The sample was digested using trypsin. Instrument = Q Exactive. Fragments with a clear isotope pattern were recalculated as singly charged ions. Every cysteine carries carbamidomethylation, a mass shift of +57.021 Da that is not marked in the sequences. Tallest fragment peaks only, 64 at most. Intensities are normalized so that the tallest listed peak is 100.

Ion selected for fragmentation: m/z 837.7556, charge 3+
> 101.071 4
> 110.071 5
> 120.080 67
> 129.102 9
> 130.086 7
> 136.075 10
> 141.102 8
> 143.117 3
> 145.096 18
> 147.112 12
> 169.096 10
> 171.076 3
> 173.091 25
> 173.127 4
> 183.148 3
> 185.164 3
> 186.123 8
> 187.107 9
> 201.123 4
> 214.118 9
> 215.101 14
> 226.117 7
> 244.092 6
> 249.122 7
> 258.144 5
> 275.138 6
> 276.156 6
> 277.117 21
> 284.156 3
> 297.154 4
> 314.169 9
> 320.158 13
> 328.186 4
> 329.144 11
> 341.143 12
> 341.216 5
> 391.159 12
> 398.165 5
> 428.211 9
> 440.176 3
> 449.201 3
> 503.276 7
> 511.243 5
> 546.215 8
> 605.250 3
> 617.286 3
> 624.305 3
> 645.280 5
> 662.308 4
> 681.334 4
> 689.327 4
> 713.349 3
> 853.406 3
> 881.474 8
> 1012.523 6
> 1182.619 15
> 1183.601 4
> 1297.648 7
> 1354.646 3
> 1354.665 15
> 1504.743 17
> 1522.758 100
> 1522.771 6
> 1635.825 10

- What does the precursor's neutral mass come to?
  2510.245 Da, which is the difference m/z − 1.00728 multiplied by 3.

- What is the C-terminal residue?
  That is lysine (K).

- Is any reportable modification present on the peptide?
  Yes. Mods: deamidation on N13.

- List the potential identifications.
  * TAFENVDVIPAGN[Deamidated]GIMHQINLEK [confident, 98%]

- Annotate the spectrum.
  immonium Q (101.07); immonium H (110.07); immonium F (120.08); y1-H2O (129.10); y1-NH3 (130.09); int(PA-CO) (141.10); a2 (145.10); y1 (147.11); int(PA) (169.10); b2 (173.09); int(NV-CO) (186.12); int(VD-CO) (187.11); int(NV) (214.12); int(VD) (215.10); int(PAG) (226.12); int(EN) (244.09); int(FE-CO) (249.12); y2-H2O (258.14); y2 (276.16); int(FE) (277.12); int(VDV) (314.17); b3 (320.16); int(DVI) (328.19); int(NVD) (329.14); int(PAGN[Deamidated]) (341.14); int(INL) (341.22); int(FEN) (391.16); int(PAGN[Deamidated]G) (398.17); int(NVDV) (428.21); b4 (449.20); y4 (503.28); b5-NH3 (546.22); b6-NH3 (645.28); b6 (662.31); y13++ (713.35); y7 (881.47); y8 (1012.52); y10 (1182.62); y11 (1297.65); y12 (1354.67); y14-H2O (1504.74); y14 (1522.77); y15 (1635.83)

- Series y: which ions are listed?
  y1, y2, y4, y7, y8, y10, y11, y12, y13, y14 and y15.

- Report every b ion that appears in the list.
  b2, b3, b4 and b6.

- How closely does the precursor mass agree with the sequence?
  A theoretical m/z of 837.7565 puts the error at -1.0 ppm.